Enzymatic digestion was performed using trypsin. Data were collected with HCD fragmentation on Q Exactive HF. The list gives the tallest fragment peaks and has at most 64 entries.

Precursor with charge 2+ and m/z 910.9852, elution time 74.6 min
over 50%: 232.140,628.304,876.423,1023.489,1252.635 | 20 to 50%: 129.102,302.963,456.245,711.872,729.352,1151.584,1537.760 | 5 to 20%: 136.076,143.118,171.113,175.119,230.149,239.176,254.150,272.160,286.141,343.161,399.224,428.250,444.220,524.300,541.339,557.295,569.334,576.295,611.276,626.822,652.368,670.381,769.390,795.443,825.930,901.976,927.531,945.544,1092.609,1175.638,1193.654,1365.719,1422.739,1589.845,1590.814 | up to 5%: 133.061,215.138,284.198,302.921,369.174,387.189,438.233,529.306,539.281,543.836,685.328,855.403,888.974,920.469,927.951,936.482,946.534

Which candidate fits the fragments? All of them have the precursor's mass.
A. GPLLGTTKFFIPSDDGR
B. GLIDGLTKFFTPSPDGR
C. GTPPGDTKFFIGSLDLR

B; GLIDGLTKFFTPSPDGR. The b and y ions that match come to 3 for A, 26 for B and 1 for C.

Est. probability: 99%
Ions assigned: a2 at 143.118, b2 at 171.113, y1 at 175.119, int LT at 215.138, int TK at 230.149, y2 at 232.140, int GLT-H2O at 254.150, int GLT at 272.160, b3 at 284.198, int IDG at 286.141, int DGLT at 387.189, b4 at 399.224, a5 at 428.250, b5-H2O at 438.233, y4 at 444.220, b5 at 456.245, b6 at 569.334, y10(2+) at 576.295, y6-NH3 at 611.276, y11(2+) at 626.822, y6 at 628.304, b7-H2O at 652.368, b7 at 670.381, y13(2+) at 711.872, y7 at 729.352, y14(2+) at 769.390, y15(2+) at 825.930, y8 at 876.423, precursor-H2O(2+) at 901.976, b9-H2O at 927.531, b9 at 945.544, y9 at 1023.489, b10 at 1092.609, y10 at 1151.584, b11-H2O at 1175.638, b11 at 1193.654, y11 at 1252.635, y12 at 1365.719, y13 at 1422.739, y14 at 1537.760